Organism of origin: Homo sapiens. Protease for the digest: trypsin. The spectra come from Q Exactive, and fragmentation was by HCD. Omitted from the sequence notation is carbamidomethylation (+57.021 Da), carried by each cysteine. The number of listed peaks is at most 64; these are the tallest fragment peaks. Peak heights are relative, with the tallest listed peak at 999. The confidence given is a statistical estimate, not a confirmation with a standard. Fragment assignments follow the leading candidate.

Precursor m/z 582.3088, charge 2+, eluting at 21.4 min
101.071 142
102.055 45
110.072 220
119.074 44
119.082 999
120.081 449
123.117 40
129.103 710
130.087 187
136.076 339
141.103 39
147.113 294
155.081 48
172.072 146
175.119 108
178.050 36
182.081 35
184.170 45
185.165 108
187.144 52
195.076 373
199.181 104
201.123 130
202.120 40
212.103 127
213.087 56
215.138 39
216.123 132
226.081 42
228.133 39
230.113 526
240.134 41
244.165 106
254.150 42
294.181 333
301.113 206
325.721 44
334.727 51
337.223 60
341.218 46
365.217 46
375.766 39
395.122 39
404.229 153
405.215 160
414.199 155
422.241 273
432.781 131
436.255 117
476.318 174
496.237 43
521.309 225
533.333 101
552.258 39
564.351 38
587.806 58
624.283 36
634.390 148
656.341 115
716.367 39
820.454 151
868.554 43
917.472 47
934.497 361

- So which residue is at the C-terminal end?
  Lysine, i.e. K.

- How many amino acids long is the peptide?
  The peptide has 10 residues.

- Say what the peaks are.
  y_1 +K 147.11, y_2 +F 294.18, y_3 +Q 422.24, y_4 +V 521.31, y_5 +I 634.39, y_7 +GE 820.45, y_8 +N 934.50, b_2 +TQ 230.11, y_1-H2O 129.10, y_1-NH3 130.09, y_3-H2O 404.23, y_3-NH3 405.22, y_8-NH3 917.47, b_2-H2O 212.10, b_2-NH3 213.09, a_2 202.12, internal-NGE 301.11, internal-IVQ 341.22, internal-NGEI 414.20, imm. Q 101.07, imm. E 102.06, imm. F 120.08

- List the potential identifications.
  1. TQNGEIVQFK, confident, 99%

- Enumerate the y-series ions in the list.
  y1, y2, y3, y4, y5, y7 and y8.